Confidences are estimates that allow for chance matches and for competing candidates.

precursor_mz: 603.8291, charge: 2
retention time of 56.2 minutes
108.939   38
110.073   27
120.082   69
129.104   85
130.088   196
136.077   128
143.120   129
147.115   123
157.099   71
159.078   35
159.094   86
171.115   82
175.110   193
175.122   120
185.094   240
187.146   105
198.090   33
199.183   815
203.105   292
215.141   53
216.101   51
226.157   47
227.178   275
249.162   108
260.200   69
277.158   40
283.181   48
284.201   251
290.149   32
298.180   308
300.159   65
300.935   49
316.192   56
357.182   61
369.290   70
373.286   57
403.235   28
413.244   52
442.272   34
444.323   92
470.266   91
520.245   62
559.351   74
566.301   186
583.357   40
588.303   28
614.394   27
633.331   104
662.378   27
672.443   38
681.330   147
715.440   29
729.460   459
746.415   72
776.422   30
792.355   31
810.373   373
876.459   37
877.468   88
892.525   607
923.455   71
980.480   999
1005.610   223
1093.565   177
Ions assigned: 136.077 imm(Y) | 143.120 internal LG-CO | 171.115 internal LG | 175.122 y1 | 199.183 a2 | 227.178 b2 | 249.162 internal YL-CO | 277.158 internal YL | 284.201 b3 | 290.149 y2 | 300.159 internal GIE | 403.235 y3 | 413.244 internal LGIE | 566.301 y4 | 681.330 y5 | 792.355 y6-H2O | 810.373 y6 | 923.455 y7 | 980.480 y8 | 1093.565 y9
Best candidate: ILGIEDYLDR
Reliability: 0.99
Formula: C54H87N13O18 | Cleavages seen: 9 of 9 | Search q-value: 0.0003
Another precursor seems to contribute: TTIYGIDALIK, charge 2, m/z 604.36; its peaks: 147.115 y1 | 203.105 b2 | 260.200 y2 | 316.192 b3 | 373.286 y3 | 444.323 y4 | 559.351 y5 | 729.460 y7 | 892.525 y8 | 1005.610 y9

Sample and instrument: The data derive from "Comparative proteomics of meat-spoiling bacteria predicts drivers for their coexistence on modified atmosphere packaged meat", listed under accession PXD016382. Experimental condition: material: bacterial cells; medium: meat simulation medium; time: exponential growth phase. The proteins were cleaved with trypsin. Spectra from Q Exactive HF-X, fragmentation method HCD.